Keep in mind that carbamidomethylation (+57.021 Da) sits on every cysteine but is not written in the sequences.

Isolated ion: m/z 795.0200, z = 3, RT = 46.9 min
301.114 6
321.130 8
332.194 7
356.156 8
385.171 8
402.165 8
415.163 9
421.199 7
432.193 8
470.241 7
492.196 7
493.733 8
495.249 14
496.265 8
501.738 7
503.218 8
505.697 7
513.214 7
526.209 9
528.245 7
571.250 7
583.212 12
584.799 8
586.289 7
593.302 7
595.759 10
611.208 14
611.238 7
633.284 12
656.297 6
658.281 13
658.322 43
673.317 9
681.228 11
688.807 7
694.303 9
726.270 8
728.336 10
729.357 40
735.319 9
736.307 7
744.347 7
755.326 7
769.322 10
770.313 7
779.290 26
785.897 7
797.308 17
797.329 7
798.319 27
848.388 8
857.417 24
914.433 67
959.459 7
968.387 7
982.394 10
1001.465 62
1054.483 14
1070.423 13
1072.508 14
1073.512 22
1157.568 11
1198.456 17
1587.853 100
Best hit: SDYNMSVGQSELASGQAYYNAK (confidence 55%) or ADYNM[Oxidation]SVGQSELASGQAYYNAK (confidence 30%)
More than one peptide fits the precursor and some of the fragments.
Neutral mass: 2382.038 Da
Annotation (first sequence): 332.194: y3+; 402.165: int. GQSE; 432.193: int. NMSV; 495.249: y4+; 528.245: y10-NH3++; 593.302: y11++; 611.208: b5+; 658.322: y5+; 673.317: y19+++; 681.228: b6-NH3+; 729.357: y6+; 769.322: a7+; 779.290: b7-H2O+; 797.308: b7+; 857.417: y7+; 914.433: y8+; 982.394: b9+; 1001.465: y9+; 1054.483: y10-H2O+; 1072.508: y10+; 1198.456: b11+

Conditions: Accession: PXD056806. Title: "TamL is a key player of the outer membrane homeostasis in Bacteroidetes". Taxon: Flavobacterium johnsoniae. Outer membrane or OMV proteins digested by FASP with trypsin; nanoLC (C18 Aurora 25 cm, 60 min gradient) on timsTOF Pro with DDA-PASEF. The sample: medium: CYE medium. Proteolysis was carried out with trypsin. The instrument in this experiment was timsTOF Pro.